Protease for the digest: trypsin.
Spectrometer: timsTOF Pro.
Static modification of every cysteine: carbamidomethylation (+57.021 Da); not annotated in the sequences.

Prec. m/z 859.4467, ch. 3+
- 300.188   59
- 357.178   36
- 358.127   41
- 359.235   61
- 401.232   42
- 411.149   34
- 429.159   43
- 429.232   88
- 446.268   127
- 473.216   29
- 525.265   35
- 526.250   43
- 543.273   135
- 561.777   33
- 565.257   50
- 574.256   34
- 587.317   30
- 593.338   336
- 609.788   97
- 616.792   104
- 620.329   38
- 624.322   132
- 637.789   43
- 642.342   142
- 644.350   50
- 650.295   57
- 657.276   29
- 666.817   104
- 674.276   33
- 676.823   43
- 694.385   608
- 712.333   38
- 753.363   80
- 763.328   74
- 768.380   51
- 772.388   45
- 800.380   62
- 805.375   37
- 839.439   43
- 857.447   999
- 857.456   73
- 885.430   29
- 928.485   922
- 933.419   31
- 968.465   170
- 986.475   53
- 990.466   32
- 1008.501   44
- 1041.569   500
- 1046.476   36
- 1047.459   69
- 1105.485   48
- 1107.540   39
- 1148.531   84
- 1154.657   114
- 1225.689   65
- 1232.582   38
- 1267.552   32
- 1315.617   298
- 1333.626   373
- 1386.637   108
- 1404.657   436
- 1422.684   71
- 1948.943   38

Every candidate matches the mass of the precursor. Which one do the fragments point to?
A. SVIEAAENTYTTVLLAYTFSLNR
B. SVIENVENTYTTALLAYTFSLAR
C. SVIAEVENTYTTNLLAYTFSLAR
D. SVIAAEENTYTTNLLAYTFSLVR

Option B. b and y ion matches: 2 for A, 16 for B, 11 for C and 1 for D.

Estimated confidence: firm, 99%
Peak identities:
  359.235 y3
  446.268 y4
  593.338 y5
  694.385 y6
  857.456 y7
  928.485 y8
  1041.569 y9
  1154.657 y10
  1225.689 y11
  300.188 b3
  429.232 b4
  543.273 b5
  642.342 b6
  885.430 b8
  986.475 b9
  1422.684 b13
  839.439 y7-H2O
  525.265 b5-H2O
  526.250 b5-NH3
  753.363 b7-H2O
  968.465 b9-H2O
  1232.582 b11-H2O
  1333.626 b12-H2O
  1404.657 b13-H2O
  357.178 int IEN